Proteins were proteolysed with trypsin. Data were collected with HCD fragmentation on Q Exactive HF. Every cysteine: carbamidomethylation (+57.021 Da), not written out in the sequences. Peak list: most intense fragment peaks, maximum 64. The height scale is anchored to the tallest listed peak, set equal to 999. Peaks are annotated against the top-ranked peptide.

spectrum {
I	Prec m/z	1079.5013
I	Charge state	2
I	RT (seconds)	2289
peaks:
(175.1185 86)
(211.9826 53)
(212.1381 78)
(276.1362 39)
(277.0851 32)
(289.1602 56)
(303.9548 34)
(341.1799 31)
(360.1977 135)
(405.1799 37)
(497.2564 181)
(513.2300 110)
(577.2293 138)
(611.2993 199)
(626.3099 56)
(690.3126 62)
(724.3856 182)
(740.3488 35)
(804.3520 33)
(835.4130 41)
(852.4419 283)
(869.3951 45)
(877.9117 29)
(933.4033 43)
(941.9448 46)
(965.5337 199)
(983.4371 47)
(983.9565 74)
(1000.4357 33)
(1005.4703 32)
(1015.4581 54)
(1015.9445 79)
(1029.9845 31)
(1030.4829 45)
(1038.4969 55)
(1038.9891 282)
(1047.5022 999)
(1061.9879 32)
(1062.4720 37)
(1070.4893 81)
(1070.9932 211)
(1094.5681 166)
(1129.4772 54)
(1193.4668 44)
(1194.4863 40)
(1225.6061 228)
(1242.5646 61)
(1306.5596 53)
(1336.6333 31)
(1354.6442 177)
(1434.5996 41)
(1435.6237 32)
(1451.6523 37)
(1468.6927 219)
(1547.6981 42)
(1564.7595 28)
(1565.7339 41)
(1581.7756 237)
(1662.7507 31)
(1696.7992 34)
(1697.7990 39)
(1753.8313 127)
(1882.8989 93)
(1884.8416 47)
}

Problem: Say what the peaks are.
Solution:
175.1185 → y1
289.1602 → y2
360.1977 → y3
497.2564 → y4
611.2993 → y5
724.3856 → y6
852.4419 → y7
965.5337 → y8
1094.5681 → y9
1225.6061 → y10
1354.6442 → y11
1468.6927 → y12
1581.7756 → y13
1696.7992 → y14
1753.8313 → y15
941.9448 → y16^2+
1015.4581 → y17^2+
276.1362 → b2
405.1799 → b3
577.2293 → b5
690.3126 → b6
804.3520 → b7
933.4033 → b8
1193.4668 → b10
1306.5596 → b11
1434.5996 → b12
1547.6981 → b13
835.4130 → y7-17
1336.6333 → y11-18
1451.6523 → y12-17
1564.7595 → y13-17
212.1381 → b2-64
341.1799 → b3-64
513.2300 → b5-64
626.3099 → b6-64
869.3951 → b8-64
1000.4357 → b9-64
1129.4772 → b10-64
1242.5646 → b11-64
983.4371 → b17-18^2+
1047.5022 → precursor-64^2+
1070.4893 → precursor-18^2+
1070.9932 → precursor-17^2+
277.0851 → internal-M[Oxidation]E
1697.7990 → y14 iso1

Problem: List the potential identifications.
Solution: KM[Oxidation]EGDLNEMEIQLNHANR
Confidence: near certain, 99%
Lower-ranked matches: n/a

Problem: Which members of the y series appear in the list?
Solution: y1, y2, y3, y4, y5, y6, y7, y8, y9, y10, y11, y12, y13, y14, y15, y16 and y17.